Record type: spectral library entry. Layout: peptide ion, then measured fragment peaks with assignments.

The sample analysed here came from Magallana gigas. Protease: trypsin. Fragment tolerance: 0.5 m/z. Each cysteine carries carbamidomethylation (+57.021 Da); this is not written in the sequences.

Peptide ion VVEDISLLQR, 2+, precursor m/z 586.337
171.22 <8> <a2>; 199.14 <14> <b2>; 303.24 <25> <y2>; 328.35 <8> <b3>; 416.34 <43> <y3>; 443.26 <18> <b4>; 457.28 <9>; 471.50 <12>;
487.32 <18> <y8++>; 515.58 <8>; 522.18 <10>; 528.25 <15>; 529.33 <44> <y4>; 530.28 <8> <y4 isotope>; 536.40 <10>; 550.47 <12>;
556.23 <57> <b5>; 557.20 <13> <b5 isotope>; 558.28 <9>; 560.82 <9>; 563.05 <10>; 564.30 <12>; 565.35 <13>; 568.34 <21>;
569.10 <18>; 570.62 <9>; 571.49 <12>; 572.53 <11>; 573.93 <20>; 574.98 <28>; 576.72 <51>; 577.59 <67> <parent-H2O++>;
578.43 <11>; 616.40 <97> <y5>; 617.42 <23> <y5 isotope>; 625.33 <15> <b6-H2O>; 629.00 <28>; 629.85 <10>; 643.30 <22> <b6>; 651.28 <14>;
675.65 <11>; 685.89 <8>; 700.09 <23>; 701.09 <9>; 721.58 <16>; 728.16 <8>; 729.46 <25> <y6>; 730.48 <10> <y6 isotope>;
738.43 <16> <b7-H2O>; 756.62 <37>; 757.55 <82>; 758.45 <12>; 782.40 <16>; 793.06 <26>; 794.02 <13>; 844.49 <34> <y7>;
845.60 <9> <y7 isotope>; 851.40 <9> <b8-H2O>; 869.51 <21> <b8>; 870.49 <9> <b8 isotope>; 911.36 <18>; 973.53 <100> <y8>; 974.49 <40> <y8 isotope>; 997.53 <13> <b9>
Reliability: 99%